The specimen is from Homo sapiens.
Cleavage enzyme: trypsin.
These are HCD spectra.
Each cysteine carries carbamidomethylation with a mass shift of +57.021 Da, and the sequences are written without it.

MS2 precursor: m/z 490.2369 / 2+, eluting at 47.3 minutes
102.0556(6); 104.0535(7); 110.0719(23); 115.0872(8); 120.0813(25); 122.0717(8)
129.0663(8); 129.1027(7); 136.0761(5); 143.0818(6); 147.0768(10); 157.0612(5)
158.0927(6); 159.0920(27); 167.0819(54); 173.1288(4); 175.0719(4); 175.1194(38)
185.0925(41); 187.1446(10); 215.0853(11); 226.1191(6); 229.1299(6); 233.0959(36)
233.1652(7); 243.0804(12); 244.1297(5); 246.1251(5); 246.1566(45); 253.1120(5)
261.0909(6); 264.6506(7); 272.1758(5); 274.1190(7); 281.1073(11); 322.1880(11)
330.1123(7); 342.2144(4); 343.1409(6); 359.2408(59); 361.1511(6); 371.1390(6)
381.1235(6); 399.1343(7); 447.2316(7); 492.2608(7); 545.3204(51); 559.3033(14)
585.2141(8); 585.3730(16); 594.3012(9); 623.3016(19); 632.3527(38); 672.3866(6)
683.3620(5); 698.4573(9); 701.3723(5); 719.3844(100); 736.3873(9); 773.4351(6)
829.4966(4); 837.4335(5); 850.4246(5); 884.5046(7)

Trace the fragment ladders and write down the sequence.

Neutral precursor mass: 978.459 Da, from m/z 490.2369 at charge 2+.

The y series is read from the C-terminus and starts from water plus a proton (19.018):
y1 175.1194: +156.1016 = R
y2 246.1566: +71.0372 = A
y3 359.2408: +113.0842 = L/I
y4 545.3204: +186.0796 = W
y5 632.3527: +87.0323 = S
y6 719.3844: +87.0317 = S
y7 850.4246: +131.0402 = M
MH+ minus the last y ion: 129.04 = E

EMSSWIAR matches; calculated mass 978.459 Da. These steps cannot tell L from I.

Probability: 99%
Fragment ions:
175.1194  y1
246.1566  y2
359.2408  y3
545.3204  y4
632.3527  y5
719.3844  y6
850.4246  y7
261.0909  b2
158.0927  y1-NH3
229.1299  y2-NH3
342.2144  y3-NH3
264.6506  y4-NH3++
701.3723  y6-H2O
243.0804  b2-H2O
330.1123  b3-H2O
102.0556  a1
233.0959  a2
147.0768  int(SS-CO)
157.0612  int(SS-H2O)
175.0719  int(SS)
246.1251  int(SW-CO)
274.1190  int(SW)
343.1409  int(SSW-H2O)
361.1511  int(SSW)
104.0535  immonium M
159.0920  immonium W